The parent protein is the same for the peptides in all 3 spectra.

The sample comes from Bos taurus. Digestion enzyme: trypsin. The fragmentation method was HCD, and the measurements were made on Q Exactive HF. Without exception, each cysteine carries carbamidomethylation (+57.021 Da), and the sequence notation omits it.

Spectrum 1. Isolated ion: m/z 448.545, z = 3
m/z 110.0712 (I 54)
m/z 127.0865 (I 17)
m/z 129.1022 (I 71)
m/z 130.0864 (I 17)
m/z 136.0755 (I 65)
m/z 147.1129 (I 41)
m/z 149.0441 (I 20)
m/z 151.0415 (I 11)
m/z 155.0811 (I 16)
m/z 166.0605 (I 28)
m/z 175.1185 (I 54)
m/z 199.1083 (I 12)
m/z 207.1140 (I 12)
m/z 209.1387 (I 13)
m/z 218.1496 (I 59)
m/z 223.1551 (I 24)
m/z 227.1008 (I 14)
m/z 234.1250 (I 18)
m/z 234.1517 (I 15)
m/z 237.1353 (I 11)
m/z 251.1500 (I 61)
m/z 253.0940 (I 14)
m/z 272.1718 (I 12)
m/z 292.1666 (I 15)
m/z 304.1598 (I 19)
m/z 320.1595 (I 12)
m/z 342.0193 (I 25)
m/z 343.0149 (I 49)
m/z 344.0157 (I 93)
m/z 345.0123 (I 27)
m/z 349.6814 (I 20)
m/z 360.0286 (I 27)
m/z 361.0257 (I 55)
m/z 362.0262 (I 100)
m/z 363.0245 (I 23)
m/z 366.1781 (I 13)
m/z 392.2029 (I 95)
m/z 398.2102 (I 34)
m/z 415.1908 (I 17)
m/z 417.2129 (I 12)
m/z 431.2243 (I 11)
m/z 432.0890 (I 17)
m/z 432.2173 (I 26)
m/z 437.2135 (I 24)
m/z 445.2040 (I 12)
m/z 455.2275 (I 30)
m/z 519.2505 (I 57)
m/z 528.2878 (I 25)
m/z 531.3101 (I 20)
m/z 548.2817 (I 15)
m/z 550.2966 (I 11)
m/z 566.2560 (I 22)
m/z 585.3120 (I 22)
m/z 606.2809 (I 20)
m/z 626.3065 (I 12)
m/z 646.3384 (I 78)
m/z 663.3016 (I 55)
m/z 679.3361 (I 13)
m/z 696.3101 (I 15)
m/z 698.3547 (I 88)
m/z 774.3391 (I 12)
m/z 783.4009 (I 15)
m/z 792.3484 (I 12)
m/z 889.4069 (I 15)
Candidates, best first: {"YKYPEGSSQER": "near certain"}
Explained peaks: 175.1185 [y1], 304.1598 [y2], 432.2173 [y3], 519.2505 [y4], 606.2809 [y5], 663.3016 [y6], 792.3484 [y7], 889.4069 [y8], 445.2040 [y8++], 292.1666 [b2], 455.2275 [b3], 415.1908 [y3-NH3], 774.3391 [y7-H2O], 437.2135 [b3-H2O], 136.0755 [immonium Y]
Probably co-isolated: LHDALEAK [z=2] - 147.1129 [y1], 218.1496 [y2], 251.1500 [b2], 366.1781 [b3], 531.3101 [y5], 550.2966 [b5], 646.3384 [y6], 679.3361 [b6], 783.4009 [y7]

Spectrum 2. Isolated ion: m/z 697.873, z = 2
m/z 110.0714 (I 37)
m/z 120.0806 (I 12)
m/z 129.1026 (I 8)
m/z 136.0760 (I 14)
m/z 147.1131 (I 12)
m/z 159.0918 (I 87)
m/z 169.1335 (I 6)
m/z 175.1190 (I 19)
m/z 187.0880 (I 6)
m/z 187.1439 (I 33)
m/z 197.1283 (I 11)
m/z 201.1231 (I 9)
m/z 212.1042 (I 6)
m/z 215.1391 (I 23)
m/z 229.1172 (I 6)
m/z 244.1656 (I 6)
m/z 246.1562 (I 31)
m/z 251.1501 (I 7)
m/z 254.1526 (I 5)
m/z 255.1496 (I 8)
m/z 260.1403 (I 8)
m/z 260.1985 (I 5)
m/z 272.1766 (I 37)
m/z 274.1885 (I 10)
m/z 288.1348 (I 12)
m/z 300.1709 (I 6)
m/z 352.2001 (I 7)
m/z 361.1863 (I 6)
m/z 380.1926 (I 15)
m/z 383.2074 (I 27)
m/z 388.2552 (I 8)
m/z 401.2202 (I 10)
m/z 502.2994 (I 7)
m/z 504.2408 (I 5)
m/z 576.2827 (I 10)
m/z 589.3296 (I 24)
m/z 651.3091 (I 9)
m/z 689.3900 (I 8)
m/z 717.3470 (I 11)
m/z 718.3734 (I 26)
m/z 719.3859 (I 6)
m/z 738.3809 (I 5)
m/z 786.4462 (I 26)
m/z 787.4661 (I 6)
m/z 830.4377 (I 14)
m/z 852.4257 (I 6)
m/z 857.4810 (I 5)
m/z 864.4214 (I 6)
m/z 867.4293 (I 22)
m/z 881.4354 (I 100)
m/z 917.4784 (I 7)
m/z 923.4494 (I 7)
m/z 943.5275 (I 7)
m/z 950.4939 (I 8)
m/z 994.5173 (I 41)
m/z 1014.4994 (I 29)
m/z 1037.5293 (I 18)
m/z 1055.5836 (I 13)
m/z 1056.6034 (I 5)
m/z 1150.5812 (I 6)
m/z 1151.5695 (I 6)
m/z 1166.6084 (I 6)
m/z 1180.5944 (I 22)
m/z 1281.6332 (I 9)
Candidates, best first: {"ITWIYESNGALK": "near certain"}
Explained peaks: 147.1131 [y1], 260.1985 [y2], 388.2552 [y4], 502.2994 [y5], 589.3296 [y6], 718.3734 [y7], 881.4354 [y8], 994.5173 [y9], 1180.5944 [y10], 1281.6332 [y11], 215.1391 [b2], 401.2202 [b3], 129.1026 [y1-H2O], 864.4214 [y8-NH3], 197.1283 [b2-H2O], 383.2074 [b3-H2O], 187.1439 [a2], 260.1403 [int(TW-CO)], 272.1766 [int(WI-CO)], 288.1348 [int(TW)], 300.1709 [int(WI)], 136.0760 [immonium Y], 159.0918 [immonium W]
Probably co-isolated: IHTATVDNANLLLQIDNAR [z=3] - 175.1190 [y1], 246.1562 [y2], 251.1501 [b2], 352.2001 [b3], 738.3809 [b7], 852.4257 [b8], 1150.5812 [b11]

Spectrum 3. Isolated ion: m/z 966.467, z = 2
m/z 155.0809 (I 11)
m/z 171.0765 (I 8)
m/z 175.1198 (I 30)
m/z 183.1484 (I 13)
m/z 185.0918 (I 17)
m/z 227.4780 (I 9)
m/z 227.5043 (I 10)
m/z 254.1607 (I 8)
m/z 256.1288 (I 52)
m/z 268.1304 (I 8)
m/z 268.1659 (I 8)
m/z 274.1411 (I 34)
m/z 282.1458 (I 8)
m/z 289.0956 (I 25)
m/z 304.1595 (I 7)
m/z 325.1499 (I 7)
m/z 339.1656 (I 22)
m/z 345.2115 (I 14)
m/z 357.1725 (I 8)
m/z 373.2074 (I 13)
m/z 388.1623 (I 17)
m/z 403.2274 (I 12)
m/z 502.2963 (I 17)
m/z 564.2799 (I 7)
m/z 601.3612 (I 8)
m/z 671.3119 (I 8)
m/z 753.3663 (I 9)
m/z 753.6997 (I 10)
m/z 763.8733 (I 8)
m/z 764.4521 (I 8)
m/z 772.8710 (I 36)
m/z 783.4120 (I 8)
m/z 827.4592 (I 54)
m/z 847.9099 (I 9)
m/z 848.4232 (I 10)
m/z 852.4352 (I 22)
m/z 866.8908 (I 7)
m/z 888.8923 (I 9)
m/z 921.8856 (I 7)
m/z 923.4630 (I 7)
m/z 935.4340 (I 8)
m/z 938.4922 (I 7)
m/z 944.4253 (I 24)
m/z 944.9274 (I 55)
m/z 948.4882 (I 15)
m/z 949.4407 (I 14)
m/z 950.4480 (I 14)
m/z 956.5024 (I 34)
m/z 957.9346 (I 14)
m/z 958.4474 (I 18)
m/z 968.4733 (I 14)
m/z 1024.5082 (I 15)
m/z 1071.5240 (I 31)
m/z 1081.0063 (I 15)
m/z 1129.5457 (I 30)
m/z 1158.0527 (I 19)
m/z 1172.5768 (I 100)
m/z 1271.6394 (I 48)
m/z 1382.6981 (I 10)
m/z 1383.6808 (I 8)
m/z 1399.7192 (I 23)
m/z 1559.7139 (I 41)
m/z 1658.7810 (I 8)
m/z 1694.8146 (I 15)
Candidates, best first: {"TTAVCQVTDEPEVVVER": "near certain"}
Explained peaks: 175.1198 [y1], 304.1595 [y2], 403.2274 [y3], 502.2963 [y4], 601.3612 [y5], 827.4592 [y7], 956.5024 [y8], 1071.5240 [y9], 1172.5768 [y10], 1271.6394 [y11], 1399.7192 [y12], 1559.7139 [y13], 1658.7810 [y14], 274.1411 [b3], 373.2074 [b4], 938.4922 [y8-H2O], 185.0918 [b2-H2O], 256.1288 [b3-H2O], 345.2115 [a4], 289.0956 [int(CQ)], 388.1623 [int(VCQ)]

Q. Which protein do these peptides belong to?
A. Protein-glutamine gamma-glutamyltransferase E (TGM3, A6QP57).

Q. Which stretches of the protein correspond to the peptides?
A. ITWIYESNGALK (397-408), YKYPEGSSQER (438-448), TTAVCQVTDEPEVVVER (570-586).

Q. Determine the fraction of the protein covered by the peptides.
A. 6% coverage, from 40 of 691 residues.